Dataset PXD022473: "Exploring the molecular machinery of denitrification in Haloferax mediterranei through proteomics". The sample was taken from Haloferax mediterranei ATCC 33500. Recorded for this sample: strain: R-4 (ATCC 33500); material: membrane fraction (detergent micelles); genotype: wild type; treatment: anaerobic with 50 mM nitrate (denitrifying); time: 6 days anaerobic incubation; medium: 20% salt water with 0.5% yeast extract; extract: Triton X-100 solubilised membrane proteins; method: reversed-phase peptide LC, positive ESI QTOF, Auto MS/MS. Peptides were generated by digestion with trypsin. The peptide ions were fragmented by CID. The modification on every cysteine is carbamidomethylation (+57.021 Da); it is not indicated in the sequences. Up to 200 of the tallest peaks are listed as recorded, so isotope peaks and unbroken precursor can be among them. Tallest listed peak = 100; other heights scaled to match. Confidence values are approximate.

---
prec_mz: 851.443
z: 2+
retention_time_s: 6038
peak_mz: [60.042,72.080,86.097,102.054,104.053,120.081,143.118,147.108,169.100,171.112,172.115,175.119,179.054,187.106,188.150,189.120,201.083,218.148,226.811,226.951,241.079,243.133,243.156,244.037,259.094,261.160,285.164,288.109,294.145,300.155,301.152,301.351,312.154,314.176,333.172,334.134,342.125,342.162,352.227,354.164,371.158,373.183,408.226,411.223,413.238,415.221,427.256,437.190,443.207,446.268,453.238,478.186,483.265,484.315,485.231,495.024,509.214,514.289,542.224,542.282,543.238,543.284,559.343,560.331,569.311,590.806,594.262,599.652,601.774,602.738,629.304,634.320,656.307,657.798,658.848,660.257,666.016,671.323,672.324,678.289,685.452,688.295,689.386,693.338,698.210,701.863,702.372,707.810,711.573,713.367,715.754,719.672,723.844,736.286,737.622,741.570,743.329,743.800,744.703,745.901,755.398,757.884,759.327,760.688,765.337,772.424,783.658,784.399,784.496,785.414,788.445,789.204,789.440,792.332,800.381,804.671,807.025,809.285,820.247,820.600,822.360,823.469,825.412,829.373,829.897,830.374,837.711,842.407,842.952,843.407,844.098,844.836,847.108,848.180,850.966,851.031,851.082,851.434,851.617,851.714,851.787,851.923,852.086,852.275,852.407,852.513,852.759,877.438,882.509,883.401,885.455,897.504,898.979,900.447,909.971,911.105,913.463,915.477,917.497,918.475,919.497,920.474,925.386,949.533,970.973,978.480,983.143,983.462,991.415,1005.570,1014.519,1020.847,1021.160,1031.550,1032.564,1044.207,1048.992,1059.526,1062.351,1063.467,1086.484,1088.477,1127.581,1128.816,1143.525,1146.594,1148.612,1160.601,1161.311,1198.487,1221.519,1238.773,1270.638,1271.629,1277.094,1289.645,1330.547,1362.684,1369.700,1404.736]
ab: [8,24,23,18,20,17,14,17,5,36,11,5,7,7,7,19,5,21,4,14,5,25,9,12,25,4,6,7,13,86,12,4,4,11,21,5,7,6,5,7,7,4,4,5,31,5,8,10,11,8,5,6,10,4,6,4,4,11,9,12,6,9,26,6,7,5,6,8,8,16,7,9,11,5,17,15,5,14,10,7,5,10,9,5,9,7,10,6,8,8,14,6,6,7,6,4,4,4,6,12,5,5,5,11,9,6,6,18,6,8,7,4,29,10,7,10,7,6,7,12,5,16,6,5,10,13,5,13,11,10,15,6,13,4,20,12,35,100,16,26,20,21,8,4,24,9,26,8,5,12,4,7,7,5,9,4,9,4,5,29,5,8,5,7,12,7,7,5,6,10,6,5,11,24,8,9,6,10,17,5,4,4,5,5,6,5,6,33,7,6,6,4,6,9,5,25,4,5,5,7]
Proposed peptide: VAELEELETELLN(deam)AK (almost certain, 99%)
Modifications: deamidation on N13
Protein's organism: Haloferax mediterranei
Precursor neutral mass: 1700.871 Da
Order not shown by the fragments: V1-A2, T9-E10, A14-K15
Peak assignments: 300.155 = b3+, 171.112 = b2+, 1160.601 = y10+, 413.238 = b4+, 789.440 = y7+, 918.475 = y8+, 559.343 = y5+, 1289.645 = y11+, 72.080 = V immonium, 1031.550 = y9+, 86.097 = L/I immonium, 218.148 = y2+, 333.172 = y3+, 102.054 = E immonium, 784.399 = b7+, 671.323 = b6+, 143.118 = a2+, 542.282 = b5+, 172.115 = b2+ isotope, 514.289 = a5+, 672.324 = b6+ isotope, 1271.629 = y11-H2O+, 913.463 = b8+, 446.268 = y4+, 701.863 = y12++, 1014.519 = y9-NH3+, 1143.525 = b10+, 757.884 = y13-NH3++, 900.447 = y8-H2O+, 1369.700 = b12+, 885.455 = a8+